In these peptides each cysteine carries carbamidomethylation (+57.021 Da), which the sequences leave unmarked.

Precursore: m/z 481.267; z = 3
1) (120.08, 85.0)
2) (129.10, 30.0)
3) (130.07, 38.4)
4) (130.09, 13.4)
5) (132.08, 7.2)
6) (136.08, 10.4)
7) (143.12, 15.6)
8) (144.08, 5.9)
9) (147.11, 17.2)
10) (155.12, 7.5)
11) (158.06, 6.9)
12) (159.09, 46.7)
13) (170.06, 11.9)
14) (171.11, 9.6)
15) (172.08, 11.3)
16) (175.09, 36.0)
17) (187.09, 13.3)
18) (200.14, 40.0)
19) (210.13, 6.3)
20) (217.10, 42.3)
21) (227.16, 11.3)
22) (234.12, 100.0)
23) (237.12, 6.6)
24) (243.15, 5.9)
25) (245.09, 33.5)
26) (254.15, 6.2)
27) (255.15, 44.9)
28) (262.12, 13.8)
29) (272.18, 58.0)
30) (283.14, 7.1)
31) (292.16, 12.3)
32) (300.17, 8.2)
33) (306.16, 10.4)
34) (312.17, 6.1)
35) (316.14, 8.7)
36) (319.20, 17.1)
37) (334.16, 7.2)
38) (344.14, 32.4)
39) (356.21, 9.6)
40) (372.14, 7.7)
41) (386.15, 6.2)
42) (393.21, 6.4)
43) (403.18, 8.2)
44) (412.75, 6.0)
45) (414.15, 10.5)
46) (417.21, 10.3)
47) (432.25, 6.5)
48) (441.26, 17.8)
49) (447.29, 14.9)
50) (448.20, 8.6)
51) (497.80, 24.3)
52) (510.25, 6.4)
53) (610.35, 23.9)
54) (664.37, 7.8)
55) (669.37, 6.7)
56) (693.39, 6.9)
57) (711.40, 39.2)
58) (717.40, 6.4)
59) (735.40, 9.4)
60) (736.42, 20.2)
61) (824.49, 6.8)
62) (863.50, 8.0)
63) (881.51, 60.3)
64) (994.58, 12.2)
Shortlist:
1) NFWIGLTYKTAK | 99%
Mods: none; Chemical formula: C70H104N16O17; Theoretical neutral mass: 1440.7765 Da; Bonds covered: 10 of 11; Order taken from the database: T10-A11
Peaks accounted for:
120.08,imm(F)
129.10,y1-H2O
130.09,y1-NH3
136.08,imm(Y)
143.12,int(IG-CO)
147.11,y1
159.09,imm(W)
171.11,int(IG)
200.14,y2-H2O
234.12,a2
245.09,b2-NH3
262.12,b2
272.18,int(WI-CO)
292.16,int(YK)
300.17,int(WI)
306.16,int(FW-CO)
319.20,y3
334.16,int(FW)
356.21,y6++
393.21,int(TYK)
412.75,y7++
432.25,y8-H2O++
441.26,y8++
447.29,y4
448.20,b3
497.80,y9++
610.35,y5
664.37,y11++
693.39,y6-H2O
711.40,y6
824.49,y7
863.50,y8-H2O
881.51,y8

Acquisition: The sample originates from Homo sapiens. The peptides result from digestion with trypsin. The peptide ions were fragmented by HCD.